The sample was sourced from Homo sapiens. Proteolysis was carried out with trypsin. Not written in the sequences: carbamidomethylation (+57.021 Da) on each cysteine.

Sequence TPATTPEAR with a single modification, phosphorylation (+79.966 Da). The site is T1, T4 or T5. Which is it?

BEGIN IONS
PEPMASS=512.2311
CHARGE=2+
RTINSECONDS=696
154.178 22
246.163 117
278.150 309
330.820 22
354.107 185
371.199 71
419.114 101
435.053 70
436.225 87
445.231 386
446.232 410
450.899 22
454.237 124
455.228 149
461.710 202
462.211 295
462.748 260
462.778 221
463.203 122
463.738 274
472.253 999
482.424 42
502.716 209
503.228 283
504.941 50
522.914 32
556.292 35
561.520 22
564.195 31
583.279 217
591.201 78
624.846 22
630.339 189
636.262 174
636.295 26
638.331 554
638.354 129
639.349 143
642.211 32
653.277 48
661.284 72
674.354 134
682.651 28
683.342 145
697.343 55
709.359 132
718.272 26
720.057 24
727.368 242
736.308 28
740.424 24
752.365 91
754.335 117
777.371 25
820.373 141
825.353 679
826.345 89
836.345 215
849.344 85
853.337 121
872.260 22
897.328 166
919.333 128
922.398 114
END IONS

Site assignment: T5 (TPATT[Phospho]PEAR). Ion(s) b4 at 371.199 and y5 at 653.277: match for T5, no match for T4. T5, not T1, is consistent with y8 2+ at 461.710, y7 at 825.353 and y8 at 922.398.

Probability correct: 0.98
Marked peaks:
ion	m/z
y5-H3PO4 2+	278.15
ATT[Phospho] internal	354.11
b4	371.20
b5-H3PO4	454.24
y4-NH3	455.23
y8 2+	461.71
y4	472.25
parent-H2O 2+	503.23
y5	653.28
y7-H3PO4	727.37
y6-H2O	736.31
y7	825.35
b8	849.34
y8	922.40